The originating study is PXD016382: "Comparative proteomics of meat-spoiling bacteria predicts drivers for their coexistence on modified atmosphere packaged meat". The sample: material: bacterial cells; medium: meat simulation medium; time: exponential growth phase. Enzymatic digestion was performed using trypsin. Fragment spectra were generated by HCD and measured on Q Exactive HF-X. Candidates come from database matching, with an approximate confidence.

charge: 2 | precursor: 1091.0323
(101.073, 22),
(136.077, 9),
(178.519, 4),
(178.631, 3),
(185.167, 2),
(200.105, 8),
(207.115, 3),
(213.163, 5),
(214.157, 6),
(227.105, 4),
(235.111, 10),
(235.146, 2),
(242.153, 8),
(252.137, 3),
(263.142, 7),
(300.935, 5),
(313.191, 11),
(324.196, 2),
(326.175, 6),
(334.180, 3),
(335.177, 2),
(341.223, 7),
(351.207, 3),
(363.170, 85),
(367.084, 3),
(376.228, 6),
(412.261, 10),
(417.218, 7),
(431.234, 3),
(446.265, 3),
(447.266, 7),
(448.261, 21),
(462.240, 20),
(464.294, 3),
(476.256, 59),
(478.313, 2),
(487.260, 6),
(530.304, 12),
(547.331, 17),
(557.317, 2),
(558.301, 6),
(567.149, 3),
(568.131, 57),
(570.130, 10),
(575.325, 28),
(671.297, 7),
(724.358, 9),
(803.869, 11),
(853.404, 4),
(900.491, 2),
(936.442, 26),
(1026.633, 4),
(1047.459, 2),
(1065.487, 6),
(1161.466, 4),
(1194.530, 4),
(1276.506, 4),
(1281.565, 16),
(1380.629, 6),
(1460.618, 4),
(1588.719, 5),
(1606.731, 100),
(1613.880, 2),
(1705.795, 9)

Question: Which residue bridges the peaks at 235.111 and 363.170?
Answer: The peaks are 128.059 apart, matching glutamine (Q) with residue mass 128.059.

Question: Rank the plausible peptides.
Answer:
1) YAQIVPEVSEEPDYDDALK	almost certain

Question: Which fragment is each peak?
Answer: y4 446.265, y6 724.358, y8 936.442, y9 1065.487, y10 1194.530, y11 1281.565, y12 1380.629, y14 1606.731, y14++ 803.869, y15 1705.795, y15++ 853.404, b2 235.111, b3 363.170, b4 476.256, b5 575.325, b8 900.491, y14-H2O 1588.719, b5-H2O 557.317, b5-NH3 558.301, a2 207.115, a3 335.177, a4 448.261, a5 547.331, internal IV-CO 185.167, internal AQ 200.105, internal IV 213.163, internal QI-CO 214.157, internal PE 227.105, internal QI 242.153, internal AQI 313.191, internal VPE 326.175, internal QIV 341.223, internal AQIV 412.261, internal PEVSEE 671.297, imm. Q 101.073, imm. Y 136.077

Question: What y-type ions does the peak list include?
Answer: y4, y6, y8, y9, y10, y11, y12, y14 and y15.

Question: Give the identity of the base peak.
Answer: Peak m/z 1606.731 -> y14: the last 14 residues (PEVSEEPDYDDALK), charge 1+.

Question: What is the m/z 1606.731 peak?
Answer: m/z 1606.731 is identified as y14, representing the last 14 residues (PEVSEEPDYDDALK), charge 1+.